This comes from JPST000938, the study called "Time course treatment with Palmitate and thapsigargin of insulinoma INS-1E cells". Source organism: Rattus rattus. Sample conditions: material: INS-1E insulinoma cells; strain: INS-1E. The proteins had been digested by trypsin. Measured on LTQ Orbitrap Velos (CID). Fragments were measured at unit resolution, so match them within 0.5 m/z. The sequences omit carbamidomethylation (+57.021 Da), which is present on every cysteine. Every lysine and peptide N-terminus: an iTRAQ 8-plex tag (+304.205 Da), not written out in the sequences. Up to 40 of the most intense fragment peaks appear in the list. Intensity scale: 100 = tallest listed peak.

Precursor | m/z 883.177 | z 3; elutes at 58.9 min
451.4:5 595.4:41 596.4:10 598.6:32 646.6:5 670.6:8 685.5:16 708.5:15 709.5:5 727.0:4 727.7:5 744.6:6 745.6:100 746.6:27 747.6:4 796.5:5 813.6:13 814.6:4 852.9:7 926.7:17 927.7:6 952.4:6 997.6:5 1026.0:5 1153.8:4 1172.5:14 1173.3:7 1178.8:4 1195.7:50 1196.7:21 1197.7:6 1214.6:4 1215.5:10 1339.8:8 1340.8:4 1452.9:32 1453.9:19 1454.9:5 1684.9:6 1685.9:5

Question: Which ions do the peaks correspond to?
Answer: 451.4 is y1, 685.5 is y3, 813.6 is y4, 926.7 is y5, 997.6 is y6, 1195.7 is y8, 952.4 is y15(2+), 646.6 is b3, 745.6 is b4, 1153.8 is b8, 1339.8 is b10, 670.6 is b10(2+), 1452.9 is b11, 727.0 is b11(2+), 1026.0 is b17(2+), 796.5 is y4-NH3, 1178.8 is y8-NH3, 598.6 is y2 or y8(2+), 746.6 is b4 iso1, 814.6 is y4 iso1, 927.7 is y5 iso1, 1196.7 is y8 iso1, 1340.8 is b10 iso1, 1453.9 is b11 iso1

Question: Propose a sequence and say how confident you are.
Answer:
1) VELVPPTLGEIPTAIQSM(+15.99)K - 0.99

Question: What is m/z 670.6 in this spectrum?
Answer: It is b10(2+) at m/z 670.6: the first 10 residues (VELVPPTLGE), charge 2+.

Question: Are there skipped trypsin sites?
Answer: None present.

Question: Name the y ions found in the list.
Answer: y1, y3, y4, y5, y6, y8 and y15.